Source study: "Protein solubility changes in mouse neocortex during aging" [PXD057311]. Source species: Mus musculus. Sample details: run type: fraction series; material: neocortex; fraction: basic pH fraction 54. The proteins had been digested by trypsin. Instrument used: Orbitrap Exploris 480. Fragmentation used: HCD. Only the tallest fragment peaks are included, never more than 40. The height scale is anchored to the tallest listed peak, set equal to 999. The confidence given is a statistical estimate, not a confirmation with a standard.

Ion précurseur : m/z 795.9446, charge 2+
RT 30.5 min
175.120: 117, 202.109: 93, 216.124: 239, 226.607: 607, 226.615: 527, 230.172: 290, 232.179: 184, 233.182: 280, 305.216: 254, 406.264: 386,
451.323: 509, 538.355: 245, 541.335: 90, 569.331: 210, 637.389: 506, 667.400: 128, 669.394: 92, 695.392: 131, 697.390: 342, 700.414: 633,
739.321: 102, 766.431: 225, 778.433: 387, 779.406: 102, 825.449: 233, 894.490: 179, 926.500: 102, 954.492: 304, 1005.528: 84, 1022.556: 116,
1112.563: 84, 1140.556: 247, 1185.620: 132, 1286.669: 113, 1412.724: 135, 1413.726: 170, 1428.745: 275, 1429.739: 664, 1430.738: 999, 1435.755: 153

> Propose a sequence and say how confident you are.
(tmtpro)-TYQQEGEK(tmtpro)
Estimated confidence: secure
Competing matches: none close

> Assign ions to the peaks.
451.323  y1
637.389  y3
766.431  y4
894.490  y5
1022.556  y6
1185.620  y7
406.264  b1
569.331  b2
697.390  b3
825.449  b4
954.492  b5
1140.556  b7
1005.528  y6-NH3
541.335  a2
669.394  a3
926.500  a5
1112.563  a7
305.216  cleaved tag